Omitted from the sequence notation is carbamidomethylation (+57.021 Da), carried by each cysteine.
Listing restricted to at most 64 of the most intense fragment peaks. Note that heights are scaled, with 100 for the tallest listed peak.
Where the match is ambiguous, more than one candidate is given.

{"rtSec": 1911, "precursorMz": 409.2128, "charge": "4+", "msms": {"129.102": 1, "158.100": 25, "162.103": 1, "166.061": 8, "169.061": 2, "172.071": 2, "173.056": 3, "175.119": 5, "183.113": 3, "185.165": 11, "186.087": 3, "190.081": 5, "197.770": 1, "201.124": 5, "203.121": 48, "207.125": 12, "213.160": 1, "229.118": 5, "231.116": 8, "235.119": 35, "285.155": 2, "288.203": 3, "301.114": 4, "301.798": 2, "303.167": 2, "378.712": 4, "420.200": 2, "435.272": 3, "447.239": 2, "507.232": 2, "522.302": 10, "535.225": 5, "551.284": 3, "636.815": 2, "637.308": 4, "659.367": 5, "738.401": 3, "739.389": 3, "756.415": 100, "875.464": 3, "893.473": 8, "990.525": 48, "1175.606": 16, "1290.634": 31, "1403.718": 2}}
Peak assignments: 175.119 = y1 | 288.203 = y2 | 435.272 = y3 | 522.302 = y4 | 659.367 = y5 | 756.415 = y6 | 378.712 = y6(2+) | 893.473 = y7 | 447.239 = y7(2+) | 990.525 = y8 | 1175.606 = y10 | 1290.634 = y11 | 1403.718 = y12 | 231.116 = b2 | 738.401 = y6-18 | 739.389 = y6-17 | 875.464 = y7-18 | 551.284 = y9-17(2+) | 636.815 = y11-18(2+) | 637.308 = y11-17(2+) | 203.121 = a2 | 173.056 = int DG | 185.165 = int VI-28 | 186.087 = int GQ | 201.124 = int ID-28 | 207.125 = int PH-28 | 213.160 = int VI | 229.118 = int ID | 235.119 = int PH | 301.114 = int DGQ | 420.200 = int GQPH
Ranked matches: {"MVIDGQPHPHSFLR": 0.99}
Formula: C73H112N22O19S | Theoretical neutral mass: 1632.8195 Da | Protein: Uricase (SMACR_02127, A0A8S8ZWE1) | Location: 123-136 | Organism: Sordaria macrospora | Order not fixed by the main ion series: M1-V2, G5-Q6

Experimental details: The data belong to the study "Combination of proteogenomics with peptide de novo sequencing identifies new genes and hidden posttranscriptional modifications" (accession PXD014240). The biological source of the sample is Sordaria macrospora. The sample: strain: R19027 (wild type); genotype: wild type; genome: PRJNA391581; material: mycelium; time: 7 days; medium: BMM liquid medium; method: trypsin digestion, pH 8. Enzyme used for proteolysis: trypsin.